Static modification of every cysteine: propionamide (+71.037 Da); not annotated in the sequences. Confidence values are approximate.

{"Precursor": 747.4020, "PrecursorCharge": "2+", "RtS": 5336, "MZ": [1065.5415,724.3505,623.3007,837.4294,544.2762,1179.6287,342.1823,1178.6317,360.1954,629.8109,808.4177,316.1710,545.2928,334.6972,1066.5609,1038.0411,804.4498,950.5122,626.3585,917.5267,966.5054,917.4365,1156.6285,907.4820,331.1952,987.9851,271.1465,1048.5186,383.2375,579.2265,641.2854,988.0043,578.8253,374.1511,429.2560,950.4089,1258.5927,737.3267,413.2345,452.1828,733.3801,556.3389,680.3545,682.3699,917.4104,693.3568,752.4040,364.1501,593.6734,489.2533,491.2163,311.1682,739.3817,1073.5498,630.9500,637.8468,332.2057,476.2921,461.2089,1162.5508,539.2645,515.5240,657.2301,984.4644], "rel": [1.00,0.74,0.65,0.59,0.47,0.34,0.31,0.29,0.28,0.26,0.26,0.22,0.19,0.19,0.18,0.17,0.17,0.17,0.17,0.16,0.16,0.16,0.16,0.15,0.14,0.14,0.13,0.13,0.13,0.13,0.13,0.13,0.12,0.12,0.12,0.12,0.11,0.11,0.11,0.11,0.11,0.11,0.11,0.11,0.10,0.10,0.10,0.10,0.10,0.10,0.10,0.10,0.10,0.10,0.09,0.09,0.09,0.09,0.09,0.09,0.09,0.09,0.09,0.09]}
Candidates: {"MAIIDILTPYDTK": 0.99}
Modified residues: none; Formula: C68H112N14O21S; Calculated monoisotopic mass: 1492.7847 Da; Cleavages seen: 6 of 12; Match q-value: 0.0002; From protein: Phosphatidylinositol 5-phosphate 4-kinase type-2 beta (PIP4K2B, P78356); Precursor neutral mass: 1492.789 Da
Ions assigned: {"623.3007": "y5", "724.3505": "y6 +T", "837.4294": "y7 +L", "950.5122": "y8 +I", "1065.5415": "y9 +D", "1178.6317": "y10 +I", "316.1710": "b3 +MAI", "429.2560": "b4 +I", "544.2762": "b5 +D", "1048.5186": "y9-NH3", "637.8468": "y11-NH3++", "413.2345": "internal AIID", "1179.6287": "y10 M+1"}

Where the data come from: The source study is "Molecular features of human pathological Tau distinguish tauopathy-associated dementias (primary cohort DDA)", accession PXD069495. Taxon: Homo sapiens. Recorded for this sample: material: cerebral cortex; clinical group: chronic traumatic encephalopathy; extract: sarkosyl-insoluble fraction. Enzyme used for proteolysis: trypsin. What were the spectra measured on? timsTOF Pro.